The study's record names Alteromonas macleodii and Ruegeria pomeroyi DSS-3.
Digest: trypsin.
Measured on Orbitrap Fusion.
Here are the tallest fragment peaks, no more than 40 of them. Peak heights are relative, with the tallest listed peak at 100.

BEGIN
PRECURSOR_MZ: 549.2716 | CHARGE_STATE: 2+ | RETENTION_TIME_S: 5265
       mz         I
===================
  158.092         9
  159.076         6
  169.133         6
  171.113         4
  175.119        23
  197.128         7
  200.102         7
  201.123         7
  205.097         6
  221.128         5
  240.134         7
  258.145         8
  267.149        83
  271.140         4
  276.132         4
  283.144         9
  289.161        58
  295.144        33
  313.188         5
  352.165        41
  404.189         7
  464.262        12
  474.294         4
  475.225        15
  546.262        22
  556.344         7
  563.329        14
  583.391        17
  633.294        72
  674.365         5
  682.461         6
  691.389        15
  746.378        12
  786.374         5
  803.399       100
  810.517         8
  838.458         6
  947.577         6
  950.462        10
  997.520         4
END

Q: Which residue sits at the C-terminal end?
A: Residue: arginine (R).

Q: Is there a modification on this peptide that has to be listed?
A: No reportable modification.

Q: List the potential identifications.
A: FFGLSAADGGR - confident

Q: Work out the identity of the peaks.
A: {"158.09": "y1-NH3", "159.08": "int SA", "171.11": "int GL", "175.12": "y1", "201.12": "int LS", "205.10": "int FG", "240.13": "int GLS-H2O", "258.15": "int GLS", "267.15": "a2", "289.16": "y3", "295.14": "b2", "352.17": "b3", "404.19": "y4", "475.23": "y5", "546.26": "y6", "633.29": "y7", "746.38": "y8", "786.37": "y9-NH3", "803.40": "y9", "950.46": "y10"}
Further peaks fit a co-eluting peptide: AAQLAQLHQVPVLVR, 3+, precursor 548.33. Ions: b3 271.14, y5 583.39, y6 682.46, y7 810.52, y8 947.58